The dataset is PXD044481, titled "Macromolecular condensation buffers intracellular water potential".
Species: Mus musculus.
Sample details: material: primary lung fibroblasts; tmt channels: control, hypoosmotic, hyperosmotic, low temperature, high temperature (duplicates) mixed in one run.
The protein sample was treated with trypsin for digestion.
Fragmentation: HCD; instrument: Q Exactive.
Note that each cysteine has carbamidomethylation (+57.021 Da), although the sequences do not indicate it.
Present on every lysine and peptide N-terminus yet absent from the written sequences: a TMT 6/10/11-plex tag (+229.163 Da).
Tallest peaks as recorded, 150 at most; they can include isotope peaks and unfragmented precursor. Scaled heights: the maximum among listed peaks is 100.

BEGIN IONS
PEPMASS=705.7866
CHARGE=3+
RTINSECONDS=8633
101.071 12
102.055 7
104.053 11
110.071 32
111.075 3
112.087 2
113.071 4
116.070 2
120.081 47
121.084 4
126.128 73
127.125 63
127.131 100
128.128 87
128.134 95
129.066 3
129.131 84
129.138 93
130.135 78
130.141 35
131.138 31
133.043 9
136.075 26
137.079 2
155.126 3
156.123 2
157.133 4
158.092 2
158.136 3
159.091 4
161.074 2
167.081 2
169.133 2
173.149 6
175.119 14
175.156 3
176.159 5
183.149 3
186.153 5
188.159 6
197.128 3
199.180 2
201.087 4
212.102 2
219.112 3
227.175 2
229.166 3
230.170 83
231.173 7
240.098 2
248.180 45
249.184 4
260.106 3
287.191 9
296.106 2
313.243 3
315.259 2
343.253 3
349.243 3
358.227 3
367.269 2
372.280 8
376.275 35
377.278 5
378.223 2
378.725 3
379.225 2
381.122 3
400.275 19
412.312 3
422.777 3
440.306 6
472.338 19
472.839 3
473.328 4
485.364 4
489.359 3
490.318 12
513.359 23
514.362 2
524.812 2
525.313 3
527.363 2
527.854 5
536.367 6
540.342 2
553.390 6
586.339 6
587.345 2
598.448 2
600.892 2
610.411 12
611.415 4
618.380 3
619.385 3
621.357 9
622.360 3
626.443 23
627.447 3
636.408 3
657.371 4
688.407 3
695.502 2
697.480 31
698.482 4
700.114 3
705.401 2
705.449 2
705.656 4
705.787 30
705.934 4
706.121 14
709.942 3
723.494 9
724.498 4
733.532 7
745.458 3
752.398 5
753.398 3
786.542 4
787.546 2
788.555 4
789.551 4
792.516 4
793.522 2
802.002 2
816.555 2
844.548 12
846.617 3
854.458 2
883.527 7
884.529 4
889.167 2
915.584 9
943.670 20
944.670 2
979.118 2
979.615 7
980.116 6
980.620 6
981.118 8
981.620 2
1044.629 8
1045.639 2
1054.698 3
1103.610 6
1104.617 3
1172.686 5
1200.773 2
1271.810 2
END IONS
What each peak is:
ion	m/z
y1 +K	376.275
y2 +K	733.532
y2++	367.269
y3 +I	846.617
y4 +P	943.670
y4++	472.338
y5++ +Q	536.367
y6 +E	1200.773
y6++	600.892
y7 +A	1271.810
y7++	636.408
y8++ +F	709.942
y9++ +A	745.458
y10++ +L	802.002
b1 +G	287.191
b2 +L	400.275
b3 +L	513.359
b4 +L	626.443
b5 +A	697.480
b6 +F	844.548
b7 +A	915.584
b8 +E	1044.629
b9 +Q	1172.686
y5-NH3	1054.698
y5-NH3++	527.854
a2	372.280
a3	485.364
a4	598.448
a6	816.555
p-NH3+++	700.114
p+++	705.787
immonium Q	101.071
immonium E	102.055
immonium F	120.081
whole tag	230.170
reporter	126.128
reporter	127.125
reporter	127.131
reporter	128.128
reporter	128.134
reporter	129.131
reporter	129.138
reporter	130.135
reporter	130.141
reporter	131.138
immonium F isotope	121.084
whole tag isotope	231.173
y1 isotope	377.278
y4++ isotope	472.839
b3 isotope	514.362
b4 isotope	627.447
b5 isotope	698.482
p+++ isotope	706.121
y4 isotope	944.670
b8 isotope	1045.639
Peptide candidates:
* GLLLAFAEQPIKK | confident
PTMs: only the fixed ones | Theoretical neutral mass: 2114.3436 Da | Mass error: -2.7 ppm | Matched intensity: 73% | Backbone bonds with an ion: 12 of 12 | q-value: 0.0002 | Organism: Mus musculus | Neutral mass: 2114.338 Da